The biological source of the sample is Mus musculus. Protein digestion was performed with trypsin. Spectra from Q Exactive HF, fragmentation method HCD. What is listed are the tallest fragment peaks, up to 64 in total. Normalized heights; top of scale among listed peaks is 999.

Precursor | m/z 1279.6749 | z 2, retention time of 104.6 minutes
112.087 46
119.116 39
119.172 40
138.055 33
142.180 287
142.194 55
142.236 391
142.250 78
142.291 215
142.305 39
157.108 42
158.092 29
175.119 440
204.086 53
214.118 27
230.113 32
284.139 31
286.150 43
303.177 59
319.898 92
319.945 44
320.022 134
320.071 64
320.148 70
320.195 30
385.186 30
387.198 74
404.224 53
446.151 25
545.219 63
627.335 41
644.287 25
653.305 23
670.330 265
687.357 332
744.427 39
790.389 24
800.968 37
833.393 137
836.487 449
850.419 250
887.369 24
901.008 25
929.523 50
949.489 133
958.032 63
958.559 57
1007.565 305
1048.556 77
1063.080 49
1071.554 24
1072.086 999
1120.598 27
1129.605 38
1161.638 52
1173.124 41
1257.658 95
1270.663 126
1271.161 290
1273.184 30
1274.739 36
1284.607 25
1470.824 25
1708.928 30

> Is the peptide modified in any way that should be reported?
No, there is none to report.

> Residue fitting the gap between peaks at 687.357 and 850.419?
The gap amounts to 163.062; the matching residue is tyrosine (Y) at residue mass 163.063.

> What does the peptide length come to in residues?
23 residues in total.

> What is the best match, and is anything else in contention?
VNSDEVGGEALGRLLVVYPWTQR
Assignment confidence: 99%
Not ruled out: n/a

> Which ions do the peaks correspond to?
175.119	y1
303.177	y2
404.224	y3
687.357	y5
850.419	y6
949.489	y7
1048.556	y8
1161.638	y9
744.427	y12++
800.968	y13++
836.487	y14++
901.008	y15++
929.523	y16++
958.032	y17++
1007.565	y18++
1072.086	y19++
1129.605	y20++
1173.124	y21++
214.118	b2
545.219	b5
644.287	b6
887.369	b9
1284.607	b13
1708.928	b17
157.108	y1-H2O
158.092	y1-NH3
286.150	y2-NH3
387.198	y3-NH3
670.330	y5-NH3
833.393	y6-NH3
1470.824	y12-NH3
1063.080	y19-H2O++
1120.598	y20-H2O++
1270.663	p-H2O++
1271.161	p-NH3++
230.113	int TQ
284.139	int PW
385.186	int PWT
446.151	int NSDE
112.087	R-NH3 immonium

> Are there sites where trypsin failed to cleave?
1, located after R13.

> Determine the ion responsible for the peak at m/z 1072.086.
The peak at m/z 1072.086 is y19++: the last 19 residues (EVGGEALGRLLVVYPWTQR), charge 2+.

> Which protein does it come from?
Hemoglobin subunit beta-1 (Hbb-b1, P02088), residues 19 to 41 (shared; other genes: 3).

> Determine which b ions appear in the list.
b2, b5, b6, b9, b13 and b17.